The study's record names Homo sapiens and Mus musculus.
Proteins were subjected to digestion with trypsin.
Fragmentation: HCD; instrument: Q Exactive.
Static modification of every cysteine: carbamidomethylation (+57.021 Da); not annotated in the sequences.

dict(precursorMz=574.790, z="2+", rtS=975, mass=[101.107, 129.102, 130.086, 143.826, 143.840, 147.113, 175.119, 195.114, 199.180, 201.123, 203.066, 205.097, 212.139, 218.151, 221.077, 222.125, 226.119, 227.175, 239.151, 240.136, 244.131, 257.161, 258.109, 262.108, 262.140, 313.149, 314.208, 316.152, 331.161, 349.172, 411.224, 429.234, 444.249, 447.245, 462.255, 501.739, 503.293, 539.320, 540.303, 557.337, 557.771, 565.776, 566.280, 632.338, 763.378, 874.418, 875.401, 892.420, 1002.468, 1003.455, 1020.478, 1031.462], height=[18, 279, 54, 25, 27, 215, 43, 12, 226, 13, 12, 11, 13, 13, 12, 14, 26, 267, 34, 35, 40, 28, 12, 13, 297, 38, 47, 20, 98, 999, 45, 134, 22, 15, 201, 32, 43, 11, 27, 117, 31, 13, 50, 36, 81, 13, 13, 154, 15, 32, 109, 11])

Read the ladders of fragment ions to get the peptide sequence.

Precursor m/z 574.790 at 2+ works out to 1147.565 Da neutral mass.

Stepping through the y ions from the C-terminus, beginning from water plus a proton (19.018):
y1 175.119: +156.101 = R
y? 503.293: +328.174 = a gap that this step does not resolve
y? 632.338: +129.045 = E
y? 763.378: +131.040 = M
y? 892.420: +129.042 = E
y? 1020.478: +128.058 = Q
From the last y ion up to MH+: 128.09 = K

For the b series, read from the N-terminus and start from a proton (1.007):
b2 257.161: +256.154 = a gap that fits K + Q (order open)
b? 875.401: +618.240 = a gap that this step does not resolve
Interval from the last b ion to the full peptide (MH+ less H2O): 255.16 = a gap that fits R + V (order open)

b 875.401 plus y 503.293 differs from the neutral mass plus two protons by 229.11 = a gap that fits Q + T (order open)
b 875.401 plus y 175.119 differs from the neutral mass plus two protons by 99.06 = V

The steps fix KQEME(229.11 Da)VR, where a mass stands for residues that they leave open.

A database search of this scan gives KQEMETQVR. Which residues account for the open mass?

TQ accounts for the 229.11 gap (calc. 229.106).
Calculated mass 1147.566 Da; observed 1147.565 Da.

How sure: 99%
Fragment assignments: 101.107 is a1; 175.119 is y1; 239.151 is b2-18; 240.136 is b2-17; 257.161 is b2; 501.739 is y8-18^2; 503.293 is y4; 566.280 is prec-17^2; 632.338 is y5; 763.378 is y6; 875.401 is b7; 892.420 is y7; 1002.468 is y8-18; 1003.455 is y8-17; 1020.478 is y8